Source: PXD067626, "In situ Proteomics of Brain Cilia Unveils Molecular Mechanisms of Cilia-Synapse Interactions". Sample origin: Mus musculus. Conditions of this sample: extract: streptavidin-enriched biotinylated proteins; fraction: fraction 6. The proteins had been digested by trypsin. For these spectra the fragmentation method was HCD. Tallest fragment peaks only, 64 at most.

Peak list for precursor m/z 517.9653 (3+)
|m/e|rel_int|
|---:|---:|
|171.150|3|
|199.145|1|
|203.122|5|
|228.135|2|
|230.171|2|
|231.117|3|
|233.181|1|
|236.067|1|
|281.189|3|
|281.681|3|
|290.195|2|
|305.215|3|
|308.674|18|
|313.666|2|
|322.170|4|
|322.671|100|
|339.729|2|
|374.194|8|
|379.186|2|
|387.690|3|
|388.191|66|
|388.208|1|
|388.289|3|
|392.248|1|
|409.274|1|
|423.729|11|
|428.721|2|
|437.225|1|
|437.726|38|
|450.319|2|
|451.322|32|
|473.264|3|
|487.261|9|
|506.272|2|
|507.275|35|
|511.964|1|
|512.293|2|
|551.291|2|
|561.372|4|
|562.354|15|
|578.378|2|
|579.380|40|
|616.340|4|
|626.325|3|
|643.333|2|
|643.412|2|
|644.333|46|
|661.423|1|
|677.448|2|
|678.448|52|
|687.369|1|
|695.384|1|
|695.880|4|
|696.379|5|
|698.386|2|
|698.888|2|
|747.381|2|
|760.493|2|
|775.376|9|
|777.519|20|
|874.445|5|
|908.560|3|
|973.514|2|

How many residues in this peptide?
The peptide has 8 residues.

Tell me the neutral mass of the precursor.
1550.874 Da, found by subtracting 1.00728 from the m/z and multiplying the difference by 3.

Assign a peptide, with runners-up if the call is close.
[TMTpro]-SDHMVVQK[TMTpro] - 99%

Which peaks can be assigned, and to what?
451.322 → y1
579.380 → y2
290.195 → y2²⁺
678.448 → y3
339.729 → y3²⁺
777.519 → y4
908.560 → y5
392.248 → b1
507.275 → b2
644.333 → b3
322.671 → b3²⁺
775.376 → b4
388.191 → b4²⁺
874.445 → b5
437.726 → b5²⁺
973.514 → b6
487.261 → b6²⁺
551.291 → b7²⁺
561.372 → y2-H2O
562.354 → y2-NH3
281.681 → y2-NH3²⁺
661.423 → y3-NH3
760.493 → y4-NH3
626.325 → b3-H2O
313.666 → b3-H2O²⁺
379.186 → b4-H2O²⁺
428.721 → b5-H2O²⁺
616.340 → a3
747.381 → a4
511.964 → precursor-H2O³⁺
512.293 → precursor-NH3³⁺
171.150 → internal VV-CO
199.145 → internal VV
203.122 → internal MV-CO
228.135 → internal VQ
231.117 → internal MV
305.215 → tag ion

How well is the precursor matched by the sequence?
Theoretical m/z = 517.9651, thus error = +0.3 ppm.

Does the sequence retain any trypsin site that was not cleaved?
None present.

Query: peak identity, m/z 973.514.
mz=973.514; ion=b6; description=the first 6 residues (SDHMVV), charge 1+